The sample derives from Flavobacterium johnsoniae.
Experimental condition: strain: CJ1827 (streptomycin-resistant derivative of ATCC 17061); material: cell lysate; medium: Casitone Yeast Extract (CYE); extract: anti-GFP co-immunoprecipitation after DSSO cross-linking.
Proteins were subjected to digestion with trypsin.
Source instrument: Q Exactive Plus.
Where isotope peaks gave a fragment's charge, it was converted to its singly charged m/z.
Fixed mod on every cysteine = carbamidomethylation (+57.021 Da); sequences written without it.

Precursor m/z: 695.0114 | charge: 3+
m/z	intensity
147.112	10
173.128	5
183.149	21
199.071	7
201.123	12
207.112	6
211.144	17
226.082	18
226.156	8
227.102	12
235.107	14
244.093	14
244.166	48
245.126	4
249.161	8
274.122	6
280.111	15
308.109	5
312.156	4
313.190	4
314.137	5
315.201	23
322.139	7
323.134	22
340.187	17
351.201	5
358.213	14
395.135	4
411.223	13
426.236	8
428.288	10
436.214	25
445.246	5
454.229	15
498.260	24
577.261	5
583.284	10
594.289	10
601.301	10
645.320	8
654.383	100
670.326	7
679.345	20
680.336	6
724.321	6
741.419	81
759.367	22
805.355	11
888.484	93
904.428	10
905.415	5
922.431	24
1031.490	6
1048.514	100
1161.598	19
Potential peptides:
1. ENPLFSAYICFSPELAPK (confidence 99%)
Formula: C97H143N21O28S
Calculated mass: 2082.0132 Da
Matched intensity: 84%
Cleavages seen: 13 of 17
Taxon: Flavobacterium johnsoniae
Observed mass: 2082.012 Da
Assigned peaks: y1 = 147.112, int PL-CO = 183.149, int FS-CO = 207.112, int PL = 211.144, b2-H2O = 226.082, y2-H2O = 226.156, int PE = 227.102, int FS = 235.107, b2 = 244.093, y2 = 244.166, int IC = 274.122, int CF-CO = 280.111, int CF = 308.109, int SPE = 314.137, y3 = 315.201, int SAY = 322.139, b3-H2O = 323.134, int PEL = 340.187, int PLF = 358.213, int PELA = 411.223, a4 = 426.236, y4 = 428.288, int PLFS = 445.246, b4 = 454.229, b5-H2O = 583.284, b5 = 601.301, y6 = 654.383, b6-H2O = 670.326, int PLFSAY = 679.345, y7 = 741.419, b7 = 759.367, y8 = 888.484, b8-H2O = 904.428, b8 = 922.431, y9-NH3 = 1031.490, y9 = 1048.514, y10 = 1161.598